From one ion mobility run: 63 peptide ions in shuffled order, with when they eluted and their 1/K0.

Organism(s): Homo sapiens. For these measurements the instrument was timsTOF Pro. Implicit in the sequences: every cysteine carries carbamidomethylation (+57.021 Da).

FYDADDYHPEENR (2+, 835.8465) RT 34.1 min; 1/K0 = 1.055
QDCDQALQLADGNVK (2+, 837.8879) RT 46.5 min; 1/K0 = 1.053
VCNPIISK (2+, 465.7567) RT 31.3 min; 1/K0 = 0.804
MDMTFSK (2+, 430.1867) RT 36.2 min; 1/K0 = 0.792
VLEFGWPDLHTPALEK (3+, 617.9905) RT 80.6 min; 1/K0 = 0.826
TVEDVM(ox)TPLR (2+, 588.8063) RT 39.6 min; 1/K0 = 0.928
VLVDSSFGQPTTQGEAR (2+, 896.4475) RT 47.7 min; 1/K0 = 1.108
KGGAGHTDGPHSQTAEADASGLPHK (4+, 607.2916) RT 18.8 min; 1/K0 = 0.928
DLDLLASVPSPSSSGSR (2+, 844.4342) RT 73.4 min; 1/K0 = 1.092
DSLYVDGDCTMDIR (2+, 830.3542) RT 58.4 min; 1/K0 = 1.059
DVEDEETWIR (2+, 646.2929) RT 53.4 min; 1/K0 = 0.945
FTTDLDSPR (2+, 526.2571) RT 36.3 min; 1/K0 = 0.889
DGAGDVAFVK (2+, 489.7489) RT 40.4 min; 1/K0 = 0.838
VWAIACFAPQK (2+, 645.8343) RT 67.3 min; 1/K0 = 0.946
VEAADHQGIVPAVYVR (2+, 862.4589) RT 49.5 min; 1/K0 = 1.112
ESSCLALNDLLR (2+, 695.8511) RT 70.4 min; 1/K0 = 0.987
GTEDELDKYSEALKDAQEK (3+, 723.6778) RT 52.2 min; 1/K0 = 0.988
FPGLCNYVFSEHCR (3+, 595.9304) RT 61.6 min; 1/K0 = 0.860
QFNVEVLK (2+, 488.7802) RT 35.6 min; 1/K0 = 0.849
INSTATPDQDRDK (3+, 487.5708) RT 14.4 min; 1/K0 = 0.764
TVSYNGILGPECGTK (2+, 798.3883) RT 49.5 min; 1/K0 = 1.036
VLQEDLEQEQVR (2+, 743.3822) RT 41.0 min; 1/K0 = 1.038
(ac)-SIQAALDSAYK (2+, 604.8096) RT 39.4 min; 1/K0 = 0.932
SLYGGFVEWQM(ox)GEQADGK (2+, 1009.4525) RT 67.6 min; 1/K0 = 1.162
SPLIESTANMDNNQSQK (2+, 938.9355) RT 38.5 min; 1/K0 = 1.120
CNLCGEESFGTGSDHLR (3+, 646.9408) RT 40.3 min; 1/K0 = 0.950
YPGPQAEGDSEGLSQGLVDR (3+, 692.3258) RT 52.7 min; 1/K0 = 0.968
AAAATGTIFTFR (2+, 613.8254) RT 59.8 min; 1/K0 = 0.922
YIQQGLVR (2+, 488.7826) RT 38.5 min; 1/K0 = 0.859
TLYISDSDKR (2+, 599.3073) RT 24.9 min; 1/K0 = 0.943
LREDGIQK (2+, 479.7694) RT 11.7 min; 1/K0 = 0.842
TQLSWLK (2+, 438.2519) RT 48.2 min; 1/K0 = 0.798
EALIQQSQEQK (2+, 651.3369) RT 25.0 min; 1/K0 = 0.951
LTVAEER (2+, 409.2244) RT 21.0 min; 1/K0 = 0.796
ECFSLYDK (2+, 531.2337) RT 42.2 min; 1/K0 = 0.864
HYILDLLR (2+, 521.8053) RT 64.9 min; 1/K0 = 0.901
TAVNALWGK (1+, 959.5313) RT 44.4 min; 1/K0 = 1.287
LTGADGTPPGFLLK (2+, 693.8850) RT 63.0 min; 1/K0 = 0.981
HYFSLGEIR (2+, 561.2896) RT 47.1 min; 1/K0 = 0.917
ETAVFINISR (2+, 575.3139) RT 56.1 min; 1/K0 = 0.891
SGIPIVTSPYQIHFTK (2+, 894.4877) RT 68.9 min; 1/K0 = 1.115
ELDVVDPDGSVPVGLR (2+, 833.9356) RT 70.0 min; 1/K0 = 1.065
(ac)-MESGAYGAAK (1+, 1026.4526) RT 35.7 min; 1/K0 = 1.257
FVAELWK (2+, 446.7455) RT 57.1 min; 1/K0 = 0.767
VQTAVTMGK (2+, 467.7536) RT 24.2 min; 1/K0 = 0.816
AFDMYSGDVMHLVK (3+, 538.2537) RT 68.7 min; 1/K0 = 0.874
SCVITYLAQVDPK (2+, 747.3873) RT 66.3 min; 1/K0 = 1.054
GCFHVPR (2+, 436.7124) RT 22.8 min; 1/K0 = 0.767
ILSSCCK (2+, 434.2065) RT 11.9 min; 1/K0 = 0.774
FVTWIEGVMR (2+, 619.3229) RT 77.1 min; 1/K0 = 0.903
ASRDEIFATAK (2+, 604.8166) RT 27.8 min; 1/K0 = 0.926
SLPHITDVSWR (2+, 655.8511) RT 54.6 min; 1/K0 = 0.981
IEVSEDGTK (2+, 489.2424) RT 21.4 min; 1/K0 = 0.814
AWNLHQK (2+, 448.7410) RT 16.2 min; 1/K0 = 0.824
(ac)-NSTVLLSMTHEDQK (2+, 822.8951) RT 45.3 min; 1/K0 = 1.056
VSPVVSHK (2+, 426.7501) RT 1.7 min; 1/K0 = 0.789
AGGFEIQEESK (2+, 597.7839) RT 33.7 min; 1/K0 = 0.895
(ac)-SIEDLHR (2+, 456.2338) RT 20.1 min; 1/K0 = 0.832
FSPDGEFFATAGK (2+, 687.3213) RT 59.5 min; 1/K0 = 0.966
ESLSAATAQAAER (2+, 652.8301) RT 32.8 min; 1/K0 = 0.976
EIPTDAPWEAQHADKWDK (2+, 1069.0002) RT 48.9 min; 1/K0 = 1.175
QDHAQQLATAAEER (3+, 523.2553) RT 27.2 min; 1/K0 = 0.839
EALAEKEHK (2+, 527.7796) RT 8.4 min; 1/K0 = 0.866